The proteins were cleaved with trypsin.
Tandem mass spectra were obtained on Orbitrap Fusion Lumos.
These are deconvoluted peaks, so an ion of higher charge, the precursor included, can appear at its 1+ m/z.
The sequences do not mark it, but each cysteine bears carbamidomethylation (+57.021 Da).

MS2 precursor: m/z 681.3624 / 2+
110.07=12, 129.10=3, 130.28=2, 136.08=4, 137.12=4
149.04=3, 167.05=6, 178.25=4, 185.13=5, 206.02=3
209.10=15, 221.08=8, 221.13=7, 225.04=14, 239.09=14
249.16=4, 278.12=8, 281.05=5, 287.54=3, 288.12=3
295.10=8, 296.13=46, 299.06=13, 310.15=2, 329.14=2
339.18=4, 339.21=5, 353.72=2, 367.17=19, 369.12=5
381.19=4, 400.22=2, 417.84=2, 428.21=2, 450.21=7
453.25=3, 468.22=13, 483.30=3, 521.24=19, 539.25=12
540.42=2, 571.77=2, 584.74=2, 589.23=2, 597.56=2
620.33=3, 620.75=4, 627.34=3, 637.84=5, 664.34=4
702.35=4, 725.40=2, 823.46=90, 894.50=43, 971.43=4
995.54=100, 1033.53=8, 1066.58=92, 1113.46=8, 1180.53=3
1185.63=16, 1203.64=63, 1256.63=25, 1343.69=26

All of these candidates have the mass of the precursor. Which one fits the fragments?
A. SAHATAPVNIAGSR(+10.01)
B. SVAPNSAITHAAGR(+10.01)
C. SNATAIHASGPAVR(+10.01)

SAHATAPVNIAGSR(+10.01), choice A. Match counts for b and y ions: 14 for A, 2 for B and 2 for C.

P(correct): 99%
What each peak is: 110.07 -> imm(H); 185.13 -> y1; 209.10 -> internal AH; 278.12 -> b3-H2O; 296.13 -> b3; 310.15 -> internal HAT; 339.18 -> a4; 367.17 -> b4; 381.19 -> internal AHAT; 400.22 -> y4; 450.21 -> b5-H2O; 468.22 -> b5; 521.24 -> b6-H2O; 539.25 -> b6; 627.34 -> y6; 637.84 -> y13²⁺; 823.46 -> y8; 894.50 -> y9; 995.54 -> y10; 1033.53 -> b11; 1066.58 -> y11; 1185.63 -> y12-H2O; 1203.64 -> y12